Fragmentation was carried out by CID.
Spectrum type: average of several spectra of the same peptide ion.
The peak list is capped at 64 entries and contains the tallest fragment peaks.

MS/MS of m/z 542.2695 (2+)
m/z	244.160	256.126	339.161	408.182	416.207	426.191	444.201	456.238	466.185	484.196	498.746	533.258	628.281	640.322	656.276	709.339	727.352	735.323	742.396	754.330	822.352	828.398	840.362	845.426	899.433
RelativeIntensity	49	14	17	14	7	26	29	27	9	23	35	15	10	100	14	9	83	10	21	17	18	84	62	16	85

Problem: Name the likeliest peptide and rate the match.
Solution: SPATSPSPDPK
Posterior probability: 99%
Alternative assignments: n/a

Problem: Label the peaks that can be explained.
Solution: 244.160: y2 | 456.238: y4 | 640.322: y6 | 727.352: y7 | 828.398: y8 | 899.433: y9 | 498.746: y10^2+ | 256.126: b3 | 444.201: b5 | 628.281: b7 | 840.362: b9 | 709.339: y7-H2O | 339.161: b4-H2O | 426.191: b5-H2O | 822.352: b9-H2O | 416.207: a5 | 533.258: parent-H2O^2+

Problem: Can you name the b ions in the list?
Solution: b3, b5, b7 and b9.